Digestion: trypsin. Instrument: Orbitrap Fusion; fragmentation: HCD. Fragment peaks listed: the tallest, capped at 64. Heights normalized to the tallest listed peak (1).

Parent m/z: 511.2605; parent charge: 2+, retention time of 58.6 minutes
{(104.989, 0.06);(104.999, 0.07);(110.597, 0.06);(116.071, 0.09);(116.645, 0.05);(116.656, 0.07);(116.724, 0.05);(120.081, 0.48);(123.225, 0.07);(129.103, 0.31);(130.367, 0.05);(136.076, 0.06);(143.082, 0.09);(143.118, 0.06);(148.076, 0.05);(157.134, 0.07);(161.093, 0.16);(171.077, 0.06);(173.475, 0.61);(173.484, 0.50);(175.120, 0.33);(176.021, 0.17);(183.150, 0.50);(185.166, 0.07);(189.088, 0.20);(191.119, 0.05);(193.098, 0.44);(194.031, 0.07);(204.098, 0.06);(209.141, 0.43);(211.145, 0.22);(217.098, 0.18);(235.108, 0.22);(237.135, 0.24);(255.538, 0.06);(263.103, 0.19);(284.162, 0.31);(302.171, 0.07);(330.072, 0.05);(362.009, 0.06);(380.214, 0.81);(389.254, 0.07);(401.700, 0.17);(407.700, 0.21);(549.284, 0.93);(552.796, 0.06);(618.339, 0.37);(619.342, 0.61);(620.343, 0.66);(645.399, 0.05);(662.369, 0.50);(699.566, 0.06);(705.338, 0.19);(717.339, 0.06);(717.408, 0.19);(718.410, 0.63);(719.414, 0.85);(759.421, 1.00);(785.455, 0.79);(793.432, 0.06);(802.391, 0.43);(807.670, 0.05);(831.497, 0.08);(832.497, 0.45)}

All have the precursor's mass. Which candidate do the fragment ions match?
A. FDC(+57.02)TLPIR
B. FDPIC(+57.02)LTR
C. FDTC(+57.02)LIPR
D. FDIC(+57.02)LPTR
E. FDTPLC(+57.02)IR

B fits best.

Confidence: 99%
Explained peaks:
ion	m/z
immonium F	120.081
y1	175.120
a2	235.108
b2	263.103
y6^2	380.214
y3	389.254
y4	549.284
y5	662.369
y6	759.421